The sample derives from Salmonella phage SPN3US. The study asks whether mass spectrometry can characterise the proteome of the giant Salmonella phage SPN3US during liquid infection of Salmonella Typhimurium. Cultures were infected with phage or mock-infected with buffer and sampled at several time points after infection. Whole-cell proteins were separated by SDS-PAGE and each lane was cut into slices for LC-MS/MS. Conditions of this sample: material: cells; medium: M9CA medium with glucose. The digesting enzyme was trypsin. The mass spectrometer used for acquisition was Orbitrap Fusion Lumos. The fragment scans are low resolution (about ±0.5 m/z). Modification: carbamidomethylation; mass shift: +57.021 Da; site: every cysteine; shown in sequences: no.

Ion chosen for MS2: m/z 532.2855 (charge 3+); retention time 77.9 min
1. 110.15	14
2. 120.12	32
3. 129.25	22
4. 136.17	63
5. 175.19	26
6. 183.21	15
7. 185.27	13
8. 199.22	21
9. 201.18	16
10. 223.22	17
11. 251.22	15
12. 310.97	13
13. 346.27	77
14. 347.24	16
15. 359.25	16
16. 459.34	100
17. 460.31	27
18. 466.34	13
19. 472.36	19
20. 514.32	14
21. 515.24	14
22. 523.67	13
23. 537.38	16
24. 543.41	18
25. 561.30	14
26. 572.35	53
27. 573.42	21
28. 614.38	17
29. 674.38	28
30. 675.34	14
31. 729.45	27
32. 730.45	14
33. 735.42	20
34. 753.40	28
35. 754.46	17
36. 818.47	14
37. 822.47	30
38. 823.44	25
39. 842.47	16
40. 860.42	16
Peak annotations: y_1 +R (175.19), y_3 +GN (346.27), y_4 +I (459.34), y_5 +L (572.35), y_6 +Y (735.42), y_7 +S (822.47), b_5 (561.30), b_6 +L (674.38), b_8 +VS (860.42), b_8-H2O (842.47), immonium Y (136.17), y_4 M+1 (460.31), y_5 M+1 (573.42), b_6 M+1 (675.34)
Best candidate: SKTDELVSYLIGNR (99%)
PTMs: none
Formula: C69H115N19O24
Matched intensity: 53%
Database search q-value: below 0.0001